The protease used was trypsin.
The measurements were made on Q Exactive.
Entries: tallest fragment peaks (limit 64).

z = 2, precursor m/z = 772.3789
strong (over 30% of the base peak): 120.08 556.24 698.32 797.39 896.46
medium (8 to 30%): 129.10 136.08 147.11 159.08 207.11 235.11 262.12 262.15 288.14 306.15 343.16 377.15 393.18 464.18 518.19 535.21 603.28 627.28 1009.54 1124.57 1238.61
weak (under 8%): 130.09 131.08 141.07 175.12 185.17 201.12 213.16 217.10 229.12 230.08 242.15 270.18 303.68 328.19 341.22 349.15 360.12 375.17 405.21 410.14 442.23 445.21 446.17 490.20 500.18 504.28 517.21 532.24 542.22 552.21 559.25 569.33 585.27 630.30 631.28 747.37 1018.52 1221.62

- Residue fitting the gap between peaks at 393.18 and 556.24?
  With a residue mass of 163.06, tyrosine (Y) matches the gap of 163.06.

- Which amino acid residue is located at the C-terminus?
  Lysine [K].

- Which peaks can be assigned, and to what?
  y1	147.11
y3	393.18
y4	556.24
y5	627.28
y6	698.32
y7	797.39
y8	896.46
y9	1009.54
y10	1124.57
y11	1238.61
b2	159.08
b3	306.15
b5	535.21
b7	747.37
y1-H2O	129.10
y1-NH3	130.09
y3-H2O	375.17
b2-H2O	141.07
b3-H2O	288.14
b5-H2O	517.21
b5-NH3	518.19
a2	131.08
int(LV-CO)	185.17
int(DL-CO)	201.12
int(SF-CO)	207.11
int(LV)	213.16
int(SF-H2O)	217.10
int(DL)	229.12
int(ND)	230.08
int(SF)	235.11
int(VAA)	242.15
int(FN)	262.12
int(VVA)	270.18
int(DLV)	328.19
int(VVAA)	341.22
int(NDL)	343.16
int(SFN)	349.15
int(FND)	377.15
int(VAAY)	405.21
int(YMD)	410.14
int(NDLV)	442.23
int(SFND)	464.18
immonium F	120.08
immonium Y	136.08

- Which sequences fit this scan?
  ASFNDLVVAAYMDK
Chance of being right: 99%
Competing matches: -

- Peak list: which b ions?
  b2, b3, b5 and b7.

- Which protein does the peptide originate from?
  Type VI secretion system (hcp-6, A0A081VBE3, Burkholderia cepacia), residues 51 to 64 (not unique: other genes encoding it, 5).

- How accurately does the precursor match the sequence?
  The error is +2.9 ppm, given a calculated m/z of 772.3767.